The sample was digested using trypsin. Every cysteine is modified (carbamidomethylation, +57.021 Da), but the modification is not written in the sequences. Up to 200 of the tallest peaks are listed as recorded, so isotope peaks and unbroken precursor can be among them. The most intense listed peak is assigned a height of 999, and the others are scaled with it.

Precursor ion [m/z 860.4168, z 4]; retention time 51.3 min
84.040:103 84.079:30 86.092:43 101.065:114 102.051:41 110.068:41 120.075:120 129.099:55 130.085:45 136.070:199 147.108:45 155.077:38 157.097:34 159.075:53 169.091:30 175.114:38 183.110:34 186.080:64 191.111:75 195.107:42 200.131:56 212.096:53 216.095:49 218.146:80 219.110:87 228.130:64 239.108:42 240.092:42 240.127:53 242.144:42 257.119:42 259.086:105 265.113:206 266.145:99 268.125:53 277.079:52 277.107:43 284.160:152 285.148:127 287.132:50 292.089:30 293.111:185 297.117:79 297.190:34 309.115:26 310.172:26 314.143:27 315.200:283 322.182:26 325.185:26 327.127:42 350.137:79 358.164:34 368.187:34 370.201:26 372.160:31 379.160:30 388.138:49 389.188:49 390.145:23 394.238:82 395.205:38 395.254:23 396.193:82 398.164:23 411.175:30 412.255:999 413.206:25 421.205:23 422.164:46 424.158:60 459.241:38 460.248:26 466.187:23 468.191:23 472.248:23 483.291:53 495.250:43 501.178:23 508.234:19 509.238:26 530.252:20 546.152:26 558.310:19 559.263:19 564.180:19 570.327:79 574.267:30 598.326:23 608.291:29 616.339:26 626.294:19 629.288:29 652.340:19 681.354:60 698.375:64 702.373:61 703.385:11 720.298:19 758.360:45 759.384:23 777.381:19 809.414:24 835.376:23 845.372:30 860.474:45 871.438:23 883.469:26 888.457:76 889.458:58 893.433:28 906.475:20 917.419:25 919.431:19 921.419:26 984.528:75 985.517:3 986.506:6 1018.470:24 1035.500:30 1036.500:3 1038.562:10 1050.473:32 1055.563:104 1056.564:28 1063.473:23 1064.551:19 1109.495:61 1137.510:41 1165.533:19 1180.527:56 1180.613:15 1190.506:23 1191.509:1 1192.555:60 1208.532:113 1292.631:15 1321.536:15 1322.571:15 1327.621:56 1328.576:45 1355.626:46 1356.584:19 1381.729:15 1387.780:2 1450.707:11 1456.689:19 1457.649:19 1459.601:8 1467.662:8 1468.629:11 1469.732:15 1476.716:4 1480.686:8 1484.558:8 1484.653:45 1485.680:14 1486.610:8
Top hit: YEEEVDRESAFEM[Oxidation]LQQGVQVATGQQSAPPAK
Probability correct: 99%
Close rivals: none close
Modified residues: oxidation on M13; Calculated mass: 3437.6045 Da; Bond coverage: 19 of 30; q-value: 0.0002; Precursor neutral mass: 3437.638 Da; Order not shown by the fragments: Y1-E2, E4-R7, M13-G17, V18-V20, G23-Q24
Fragment assignments: 84.079 (K-NH3 immonium); 101.065 (y2-NH3++); 130.085 (y1-NH3+); 147.108 (y1+); 157.097 (GV internal); 159.075 (SA internal); 218.146 (y2+); 242.144 (y5++); 265.113 (a2+); 293.111 (b2+); 315.200 (y3+); 358.164 (EEV internal); 388.138 (EEE internal); 389.188 (M[Oxidation]LQ internal); 412.255 (y4+); 422.164 (b3+); 424.158 (FEM[Oxidation] internal); 483.291 (y5+); 570.327 (y6+); 681.354 (y7-NH3+); 698.375 (y7+); 809.414 (y8-NH3+); 883.469 (y9+); 921.419 (b7+); 984.528 (y10+); 985.517 (y10+ isotope); 1038.562 (y11-NH3+); 1050.473 (b8+); 1055.563 (y11+); 1056.564 (y11+ isotope); 1109.495 (a9+); 1137.510 (b9+); 1180.527 (a10+); 1190.506 (b10-H2O+); 1191.509 (b10-H2O+ isotope); 1192.555 (b20++); 1208.532 (b10+); 1355.626 (b11+); 1381.729 (y14+); 1467.662 (b12-NH3+); 1469.732 (b26-H2O++); 1484.653 (b12+); 1485.680 (b12+ isotope)